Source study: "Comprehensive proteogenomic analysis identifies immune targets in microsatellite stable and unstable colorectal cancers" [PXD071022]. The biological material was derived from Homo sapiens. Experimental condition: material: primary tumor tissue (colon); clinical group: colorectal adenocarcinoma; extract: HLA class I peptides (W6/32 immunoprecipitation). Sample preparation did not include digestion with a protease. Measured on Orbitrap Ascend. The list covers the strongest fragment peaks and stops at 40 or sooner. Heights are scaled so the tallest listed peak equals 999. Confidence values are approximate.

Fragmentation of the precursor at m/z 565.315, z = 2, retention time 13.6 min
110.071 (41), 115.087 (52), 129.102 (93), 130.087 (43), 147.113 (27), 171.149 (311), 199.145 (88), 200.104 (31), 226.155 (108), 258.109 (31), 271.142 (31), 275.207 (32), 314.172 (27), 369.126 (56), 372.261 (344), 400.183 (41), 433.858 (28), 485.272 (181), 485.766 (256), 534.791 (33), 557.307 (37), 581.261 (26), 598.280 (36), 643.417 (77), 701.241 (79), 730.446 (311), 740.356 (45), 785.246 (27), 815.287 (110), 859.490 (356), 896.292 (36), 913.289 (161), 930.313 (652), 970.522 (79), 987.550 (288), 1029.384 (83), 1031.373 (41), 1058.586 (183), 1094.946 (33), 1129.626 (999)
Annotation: y1 +K (147.113), y2 +K (275.207), y3 +P (372.261), y6 +GTI (643.417), y7 +S (730.446), y8 +E (859.490), y9 +Q (987.550), y10 +A (1058.586), b3 +AAQ (271.142), b4 +E (400.183), y1-H2O (129.102), y1-NH3 (130.087), y9-NH3 (970.522), y9-H2O++ (485.272), y9-NH3++ (485.766), b8-H2O (740.356), a2 (115.087), precursor (1129.626), internal AQ (200.104), internal PK (226.155), internal QE (258.109)
Rank 1: AAQESGTIPKK (confident, 99%)
Modified residues: none; Elemental formula: C48H84N14O17; Calculated monoisotopic mass: 1128.6139 Da; Matched intensity: 65%; Bond coverage: 8 of 10; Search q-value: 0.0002; Protein's organism: Homo sapiens; Neutral mass: 1128.615 Da